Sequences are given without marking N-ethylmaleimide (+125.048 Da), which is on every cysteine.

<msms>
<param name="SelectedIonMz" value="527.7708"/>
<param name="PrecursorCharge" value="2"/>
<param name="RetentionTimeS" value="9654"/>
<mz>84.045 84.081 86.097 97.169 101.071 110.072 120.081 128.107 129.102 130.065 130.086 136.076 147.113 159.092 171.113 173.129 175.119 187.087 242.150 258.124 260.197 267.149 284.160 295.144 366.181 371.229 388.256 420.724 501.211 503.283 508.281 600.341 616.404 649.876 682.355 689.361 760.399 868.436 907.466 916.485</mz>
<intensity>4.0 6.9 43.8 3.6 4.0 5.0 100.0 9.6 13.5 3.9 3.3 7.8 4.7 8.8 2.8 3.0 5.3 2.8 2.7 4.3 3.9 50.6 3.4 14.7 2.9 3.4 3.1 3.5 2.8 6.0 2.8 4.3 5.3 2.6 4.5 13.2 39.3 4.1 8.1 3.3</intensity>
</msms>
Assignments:
120.081  F immonium
267.149  a2
86.097  L/I immonium
760.399  y6
295.144  b2
129.102  y1-H2O
689.361  y5
159.092  W immonium
907.466  y7
84.081  K-NH3 immonium
503.283  y4
147.113  y1
258.124  int(AW)
101.071  Q immonium
84.045  Q-NH3 immonium
260.197  y2
371.229  y3-NH3
130.086  y1-NH3
388.256  y3
366.181  b3
501.211  int(AWDQ)
242.150  int(QL)
ID: FFAWDQLK
Estimated probability: 0.99
Formula: C53H71N11O12; Calculated mass: 1053.5284 Da; Matched intensity: 82%; Backbone bonds with an ion: 7 of 7; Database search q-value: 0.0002; From protein: CAAX prenyl protease (ste24a, Q7K172); Protein positions: 153-160; Precursor neutral mass: 1053.527 Da

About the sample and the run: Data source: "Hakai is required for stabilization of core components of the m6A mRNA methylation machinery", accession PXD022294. Species of origin: Drosophila melanogaster. Conditions of this sample: strain: S2R+; material: cells; genotype: control knockdown (lacZ dsRNA). Protease: trypsin. Spectra were acquired by HCD fragmentation; the instrument was Q Exactive Plus.